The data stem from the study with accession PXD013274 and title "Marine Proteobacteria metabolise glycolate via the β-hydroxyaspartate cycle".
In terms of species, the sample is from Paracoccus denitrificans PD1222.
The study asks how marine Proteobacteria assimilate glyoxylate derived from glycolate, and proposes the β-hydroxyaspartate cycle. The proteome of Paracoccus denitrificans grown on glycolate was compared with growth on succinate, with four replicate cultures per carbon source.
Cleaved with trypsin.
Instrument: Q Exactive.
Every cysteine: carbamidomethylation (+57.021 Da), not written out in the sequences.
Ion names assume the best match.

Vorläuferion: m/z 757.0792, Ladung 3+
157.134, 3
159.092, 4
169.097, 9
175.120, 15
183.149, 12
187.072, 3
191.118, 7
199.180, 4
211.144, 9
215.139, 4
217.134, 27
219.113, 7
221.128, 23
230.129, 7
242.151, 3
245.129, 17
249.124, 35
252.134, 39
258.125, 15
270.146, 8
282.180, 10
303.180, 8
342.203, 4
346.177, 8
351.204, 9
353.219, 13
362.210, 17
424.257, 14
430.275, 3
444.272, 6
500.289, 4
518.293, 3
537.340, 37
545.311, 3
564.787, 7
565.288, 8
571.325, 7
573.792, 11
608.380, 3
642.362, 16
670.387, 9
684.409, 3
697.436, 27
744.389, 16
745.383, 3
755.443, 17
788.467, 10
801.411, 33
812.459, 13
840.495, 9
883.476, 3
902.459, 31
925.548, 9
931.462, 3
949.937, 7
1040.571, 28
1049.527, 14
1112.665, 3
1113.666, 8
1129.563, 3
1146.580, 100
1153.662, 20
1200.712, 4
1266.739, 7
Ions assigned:
175.120	y1
191.118	a2
219.113	b2
252.134	internal PAT-H2O
270.146	internal PAT
282.180	internal API
346.177	internal PFT
353.219	internal APIA
424.257	internal PIAAA
500.289	b5
518.293	y4
537.340	internal PIAAAL
564.787	y10-H2O++
565.288	y10-H2O++ M+1
571.325	b6
573.792	y10++
642.362	b7
744.389	y6
755.443	b8
801.411	y7
902.459	y8
1049.527	y9
1129.563	y10-NH3
1146.580	y10
Peptide matches:
  FAPIAAALPATVPFTGPETLER: 0.99
Mods: none
Formula: C106H165N25O30
Error: +0.2 ppm
Intensity explained: 52%
Taxon: Paracoccus denitrificans
Measured neutral mass: 2268.216 Da
Likely also present: TFIIDIDPAVALAR (2+), giving b2 249.124, b3 362.210, y4 430.275, y7 697.436, y8 812.459, y9 925.548, y10 1040.571, y11 1153.662, y12 1266.739